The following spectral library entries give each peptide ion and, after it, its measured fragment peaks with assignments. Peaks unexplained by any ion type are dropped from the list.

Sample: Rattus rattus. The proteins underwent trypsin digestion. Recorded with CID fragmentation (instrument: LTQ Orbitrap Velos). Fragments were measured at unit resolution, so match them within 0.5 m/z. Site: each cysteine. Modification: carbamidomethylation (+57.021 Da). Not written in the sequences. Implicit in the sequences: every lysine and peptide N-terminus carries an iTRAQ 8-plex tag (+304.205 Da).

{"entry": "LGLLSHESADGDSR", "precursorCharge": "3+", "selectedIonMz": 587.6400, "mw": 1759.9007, "mz": [262.18, 418.36, 434.27, 454.38, 463.46, 475.39, 487.40, 527.88, 530.85, 549.24, 560.42, 562.50, 607.11, 620.27, 664.59, 672.62, 701.54, 707.33, 708.37, 741.56, 750.54, 770.59, 771.65, 788.61, 818.35, 836.39, 837.48, 973.46, 1060.59], "height": [578, 131, 172, 129, 98, 121, 94, 279, 57, 72, 77, 74, 45, 95, 182, 49, 200, 434, 73, 93, 999, 146, 62, 188, 65, 224, 55, 45, 37], "annotation": ["y2", "b1", "y4", "b6-H2O++", "b6++", "b2", "y9++", "b7++", "y10++", "y5", "a3", "b8-H2O++", "b9++", "y6", "b10++", "y13++", "b4", "y7", "y7 iso1", "b12-H2O++", "b12++", "b5-H2O", "b5-H2O iso1", "b5", "y8-H2O", "y8", "y8 iso1", "y9", "y10"]}
Probability: 99%

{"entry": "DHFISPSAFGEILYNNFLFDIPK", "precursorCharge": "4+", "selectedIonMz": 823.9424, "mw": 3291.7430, "mz": [274.81, 451.43, 548.40, 549.39, 580.56, 661.56, 747.19, 776.54, 777.56, 860.29, 923.60, 924.57, 941.78, 998.80, 1036.70, 1055.86, 1129.41, 1185.94, 1316.94, 1373.55], "height": [38, 45, 999, 236, 32, 53, 147, 144, 50, 221, 139, 55, 82, 63, 43, 75, 182, 144, 344, 122], "annotation": ["y2++", "y1", "y2", "y2 iso1", "b8++", "y3", "b11++", "y4", "y4 iso1", "b13++", "y5", "y5 iso1", "b14++", "b15++", "y6", "b16++", "b17++", "b18++", "b20++", "b21++"]}
Probability: 99%

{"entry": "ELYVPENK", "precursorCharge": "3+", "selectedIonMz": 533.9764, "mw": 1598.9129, "mz": [355.92, 396.45, 405.42, 434.36, 435.34, 445.94, 451.38, 565.41, 694.46, 710.49, 711.50, 791.57, 792.55, 809.58, 810.55], "height": [29, 999, 78, 96, 15, 42, 24, 50, 16, 153, 34, 204, 48, 373, 107], "annotation": ["b3++", "y4++", "b4++", "b1", "b1 iso1", "y5++", "y1", "y2", "y3", "b3", "b3 iso1", "y4", "y4 iso1", "b4", "b4 iso1"]}
Probability: 99%